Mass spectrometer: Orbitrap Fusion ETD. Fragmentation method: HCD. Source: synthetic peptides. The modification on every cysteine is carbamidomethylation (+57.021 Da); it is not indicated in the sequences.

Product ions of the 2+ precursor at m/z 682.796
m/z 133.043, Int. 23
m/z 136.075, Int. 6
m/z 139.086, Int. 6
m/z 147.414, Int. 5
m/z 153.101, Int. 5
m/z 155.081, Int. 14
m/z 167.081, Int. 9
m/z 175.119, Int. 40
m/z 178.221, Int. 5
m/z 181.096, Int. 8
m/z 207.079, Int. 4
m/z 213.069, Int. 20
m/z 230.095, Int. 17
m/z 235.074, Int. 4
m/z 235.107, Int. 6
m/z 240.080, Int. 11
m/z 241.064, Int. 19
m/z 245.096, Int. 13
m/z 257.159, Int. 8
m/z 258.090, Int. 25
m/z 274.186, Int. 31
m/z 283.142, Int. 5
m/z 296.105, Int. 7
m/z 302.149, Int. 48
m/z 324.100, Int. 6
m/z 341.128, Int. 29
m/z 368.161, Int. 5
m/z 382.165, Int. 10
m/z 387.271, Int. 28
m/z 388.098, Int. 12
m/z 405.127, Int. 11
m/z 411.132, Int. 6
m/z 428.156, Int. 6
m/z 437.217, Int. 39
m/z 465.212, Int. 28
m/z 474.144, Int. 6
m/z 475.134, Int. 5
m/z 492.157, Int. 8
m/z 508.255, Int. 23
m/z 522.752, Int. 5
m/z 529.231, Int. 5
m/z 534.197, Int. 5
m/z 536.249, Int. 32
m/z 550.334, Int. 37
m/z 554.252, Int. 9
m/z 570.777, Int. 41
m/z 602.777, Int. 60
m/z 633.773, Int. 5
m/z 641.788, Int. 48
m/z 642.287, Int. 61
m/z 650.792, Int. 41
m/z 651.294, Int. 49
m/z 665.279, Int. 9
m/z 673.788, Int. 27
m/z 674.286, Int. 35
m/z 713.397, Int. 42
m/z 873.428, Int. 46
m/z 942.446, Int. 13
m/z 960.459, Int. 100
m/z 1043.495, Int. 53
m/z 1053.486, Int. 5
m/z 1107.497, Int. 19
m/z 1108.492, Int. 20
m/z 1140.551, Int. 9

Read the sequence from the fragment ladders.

From precursor m/z 682.796 and charge 2+, the neutral mass comes to 1363.577 Da.

The y ions, taken from the C-terminus, build up from water plus a proton (19.018):
y1 175.119: +156.101 = R
y2 274.186: +99.067 = V
y3 387.271: +113.085 = L/I
y4 550.334: +163.063 = Y
y5 713.397: +163.063 = Y
y6 873.428: +160.031 = C(+57.02)
y7 960.459: +87.031 = S
y8 1107.497: +147.038 = M(+15.99)
MH+ exceeds the last y ion by 257.09, corresponding to a mass that would fit C(+57.02) + P, or E + Q

b ladder as read from the N-terminus, with a proton (1.007) as the base:
b2 258.090: +257.083 = a mass that would fit C(+57.02) + P, or E + Q
b3 405.127: +147.037 = M(+15.99)
b4 492.157: +87.030 = S

From these steps alone: <257.083>M[Oxidation]SCYYLVR. I and L are not distinguished.

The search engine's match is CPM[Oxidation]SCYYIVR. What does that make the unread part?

- C[Carbamidomethyl]P: calculated 257.083, observed 257.083
Total: 1363.572 Da calculated, 1363.577 Da from the precursor.

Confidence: 0.99
Fragment annotation: a1+ (133.04) | immonium Y (136.08) | y1+ (175.12) | internal M[Oxidation]S-CO (207.08) | a2+ (230.10) | internal M[Oxidation]S (235.07) | b2-H2O+ (240.08) | internal PM[Oxidation] (245.10) | y2-NH3+ (257.16) | b2+ (258.09) | y2+ (274.19) | internal CY-CO (296.11) | internal CY (324.10) | b3-CH4SO+ (341.13) | y3+ (387.27) | b3+ (405.13) | internal SCY (411.13) | b4-CH4SO+ (428.16) | y6++ (437.22) | b4-H2O+ (474.14) | b4+ (492.16) | y4+ (550.33) | y8++ (554.25) | y9-CH4SO++ (570.78) | y9++ (602.78) | precursor-CH4SO++ (650.79) | precursor-CH4SO++ isotope (651.29) | precursor-H2O++ (673.79) | precursor-H2O++ isotope (674.29) | y5+ (713.40) | y6+ (873.43) | y7-H2O+ (942.45) | y7+ (960.46) | y8-CH4SO+ (1043.50) | y8+ (1107.50) | y8+ isotope (1108.49) | y9-CH4SO+ (1140.55)